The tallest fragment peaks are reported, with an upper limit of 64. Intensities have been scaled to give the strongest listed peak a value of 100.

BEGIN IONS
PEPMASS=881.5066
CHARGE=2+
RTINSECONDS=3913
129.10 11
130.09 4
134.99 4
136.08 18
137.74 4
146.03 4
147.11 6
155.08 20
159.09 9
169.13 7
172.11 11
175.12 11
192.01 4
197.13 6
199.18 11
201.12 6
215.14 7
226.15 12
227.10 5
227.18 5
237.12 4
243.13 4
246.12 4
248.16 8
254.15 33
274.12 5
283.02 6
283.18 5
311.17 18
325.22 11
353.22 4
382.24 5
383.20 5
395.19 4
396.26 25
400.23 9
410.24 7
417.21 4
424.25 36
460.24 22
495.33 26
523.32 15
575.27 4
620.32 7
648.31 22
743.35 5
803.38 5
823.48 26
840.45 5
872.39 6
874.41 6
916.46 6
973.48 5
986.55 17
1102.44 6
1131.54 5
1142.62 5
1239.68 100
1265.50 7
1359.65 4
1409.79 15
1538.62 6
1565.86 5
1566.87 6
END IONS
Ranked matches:
* VPGVGLPGVYPGGVLPGAR, near certain, 99%
Theoretical neutral mass: 1760.9937 Da
Precursor mass error: +2.8 ppm
Matched intensity: 59%
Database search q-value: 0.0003
Order not shown by the fragments: V1-P2, G8-V9, P11-L15, P16-A18
Fragment annotation: 136.08 immonium Y | 155.08 int. PG | 169.13 a2 | 175.12 y1 | 197.13 b2 | 226.15 a3 | 254.15 b3 | 311.17 int. PGVG | 325.22 a4 | 353.22 b4 | 382.24 a5 | 400.23 y4 | 410.24 b5 | 417.21 int. PGVY | 424.25 int. PGVGL | 495.33 a6 | 523.32 b6 | 823.48 y9 | 986.55 y10 | 1142.62 y12 | 1239.68 y13 | 1409.79 y15 | 1565.86 y17 | 1566.87 y17 isotope

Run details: Material from Homo sapiens was analysed. Sample conditions: material: left anterior descending coronary artery, proximal segment. The digesting enzyme was trypsin. Mass spectrometer: Q Exactive HF. Fragmentation method: HCD.